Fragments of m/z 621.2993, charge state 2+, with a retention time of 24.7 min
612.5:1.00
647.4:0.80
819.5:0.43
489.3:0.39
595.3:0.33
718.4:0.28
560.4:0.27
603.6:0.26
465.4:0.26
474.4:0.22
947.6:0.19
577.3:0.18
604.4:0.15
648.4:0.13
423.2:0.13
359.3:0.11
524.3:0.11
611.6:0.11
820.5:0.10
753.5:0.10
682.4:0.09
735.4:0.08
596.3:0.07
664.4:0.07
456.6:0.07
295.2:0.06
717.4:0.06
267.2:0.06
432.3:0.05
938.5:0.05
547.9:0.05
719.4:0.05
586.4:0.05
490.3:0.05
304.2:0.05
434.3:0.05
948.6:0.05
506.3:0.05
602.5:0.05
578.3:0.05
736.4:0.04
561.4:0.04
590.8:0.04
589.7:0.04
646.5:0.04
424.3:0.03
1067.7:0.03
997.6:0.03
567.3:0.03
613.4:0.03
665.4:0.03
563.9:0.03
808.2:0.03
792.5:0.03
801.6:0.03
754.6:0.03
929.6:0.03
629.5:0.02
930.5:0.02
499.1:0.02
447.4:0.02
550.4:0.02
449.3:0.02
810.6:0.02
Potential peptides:
#1 FFQTASAGQER 99%
Elemental formula: C54H80N16O18; Calculated mass: 1240.5836 Da; Precursor error: +0.3 ppm; Intensity explained: 81%; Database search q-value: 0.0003; Measured neutral mass: 1240.584 Da; Residues the ladder does not order: none
Peak annotations: y2 at 304.2 | y3 at 432.3 | y4 at 489.3 | y5 at 560.4 | y6 at 647.4 | y7 at 718.4 | y8 at 819.5 | y9 at 947.6 | y9^2+ at 474.4 | y10^2+ at 547.9 | b2 at 295.2 | b3 at 423.2 | b4 at 524.3 | b5 at 595.3 | b6 at 682.4 | b7 at 753.5 | b8 at 810.6 | b9 at 938.5 | b10 at 1067.7 | y6-H2O at 629.5 | y9-H2O at 929.6 | y9-H2O^2+ at 465.4 | b4-H2O at 506.3 | b5-H2O at 577.3 | b6-H2O at 664.4 | b7-H2O at 735.4 | b8-H2O at 792.5 | a2 at 267.2 | a5 at 567.3 | p-H2O^2+ at 612.5 | b3 iso1 at 424.3 | y4 iso1 at 490.3 | y5 iso1 at 561.4 | b5 iso1 at 596.3 | y6 iso1 at 648.4 | y7 iso1 at 719.4 | b7 iso1 at 754.6 | y8 iso1 at 820.5 | y9 iso1 at 948.6

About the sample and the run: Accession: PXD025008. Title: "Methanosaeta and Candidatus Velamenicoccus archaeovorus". Sample conditions: run type: fraction series; organism: Methanosaeta and Candidatus Velamenicoccus archaeovorus (enrichment culture); material: cells; medium: methanogenic medium with limonene as carbon source; fraction: gel slice 10. Digested with trypsin. Acquisition: CID on LTQ Orbitrap Velos. Fragment masses are of low resolution, good to about 0.5 m/z.